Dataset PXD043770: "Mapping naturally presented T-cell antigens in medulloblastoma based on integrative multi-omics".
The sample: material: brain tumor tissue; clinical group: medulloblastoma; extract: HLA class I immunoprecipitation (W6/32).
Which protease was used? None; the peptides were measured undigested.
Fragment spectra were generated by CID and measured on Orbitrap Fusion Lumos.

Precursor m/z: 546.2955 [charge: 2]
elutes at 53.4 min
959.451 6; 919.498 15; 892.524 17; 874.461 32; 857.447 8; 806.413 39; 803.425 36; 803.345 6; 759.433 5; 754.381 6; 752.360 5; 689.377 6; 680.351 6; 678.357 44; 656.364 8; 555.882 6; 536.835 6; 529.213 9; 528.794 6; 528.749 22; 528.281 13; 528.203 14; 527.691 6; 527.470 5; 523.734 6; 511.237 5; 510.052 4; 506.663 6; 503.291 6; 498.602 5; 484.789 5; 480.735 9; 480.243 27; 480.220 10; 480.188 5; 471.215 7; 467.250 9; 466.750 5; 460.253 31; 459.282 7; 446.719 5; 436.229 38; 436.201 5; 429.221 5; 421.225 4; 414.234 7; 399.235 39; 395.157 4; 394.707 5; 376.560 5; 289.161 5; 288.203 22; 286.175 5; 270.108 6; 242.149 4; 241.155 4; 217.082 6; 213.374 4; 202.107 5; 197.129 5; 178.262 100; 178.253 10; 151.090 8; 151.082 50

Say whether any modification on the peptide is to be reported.
No modifications to list.

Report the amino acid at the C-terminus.
Arginine (R).

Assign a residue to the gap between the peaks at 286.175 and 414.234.
The gap comes to 128.059. The residue that fits is glutamine (Q), residue mass 128.059.

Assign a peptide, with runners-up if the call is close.
TAIQEIFNR, high, 99%

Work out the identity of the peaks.
b3 286.18, y2 289.16, y6-H2O^2 394.71, b4 414.23, y3 436.23, y7^2 460.25, b6 656.36, y5 678.36, b7 803.43, y6 806.41, y7 919.50